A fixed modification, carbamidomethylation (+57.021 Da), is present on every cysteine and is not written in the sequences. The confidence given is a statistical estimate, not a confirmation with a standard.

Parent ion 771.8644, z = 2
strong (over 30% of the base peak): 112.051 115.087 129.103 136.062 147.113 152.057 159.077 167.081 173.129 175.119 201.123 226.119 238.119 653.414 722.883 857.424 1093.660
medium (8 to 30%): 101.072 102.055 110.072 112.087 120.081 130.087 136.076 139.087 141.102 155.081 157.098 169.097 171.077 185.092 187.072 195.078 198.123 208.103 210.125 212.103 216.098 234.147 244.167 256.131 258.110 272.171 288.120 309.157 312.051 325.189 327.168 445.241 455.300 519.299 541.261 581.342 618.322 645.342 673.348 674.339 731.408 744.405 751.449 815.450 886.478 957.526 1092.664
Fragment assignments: 147.113 is y1 | 519.299 is y4 | 201.123 is b2 | 857.424 is b10 | 129.103 is y1-H2O | 130.087 is y1-NH3 | 455.300 is y4-CH4SO | 645.342 is y6-H3PO4 | 744.405 is y7-H3PO4 | 815.450 is y8-H3PO4 | 886.478 is y9-H3PO4 | 957.526 is y10-H3PO4 | 541.261 is b6-H2O | 173.129 is a2 | 722.883 is prec-H3PO4²⁺ | 258.110 is internal-GEA | 288.120 is internal-TGE | 102.055 is immonium E
Likeliest peptide: SLTGEAAAVGS[+79.9663]PM[+15.9949]KK
Confidence: 0.99
Modifications: phosphorylation on S11 and oxidation on M13
Molecular formula: C61H108N17O25PS
Theoretical neutral mass: 1541.7161 Da
Mass error: -1.2 ppm
Cleavages seen: 4 of 14
Observed mass: 1541.714 Da
Order taken from the database: S1-L2, T3-G10, P12-K14

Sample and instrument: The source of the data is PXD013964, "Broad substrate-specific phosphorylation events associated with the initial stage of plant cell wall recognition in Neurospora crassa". The sample comes from Neurospora crassa. Conditions of this sample: strain: FGSC 2489; genotype: wild type; medium: Vogel's salts, pre-grown on 2% sucrose; treatment: D-xylose; dose: 2 mM; time: 2 minute; extract: IMAC phosphopeptide enrichment. The proteins were cleaved with trypsin. Instrument of acquisition: Q Exactive.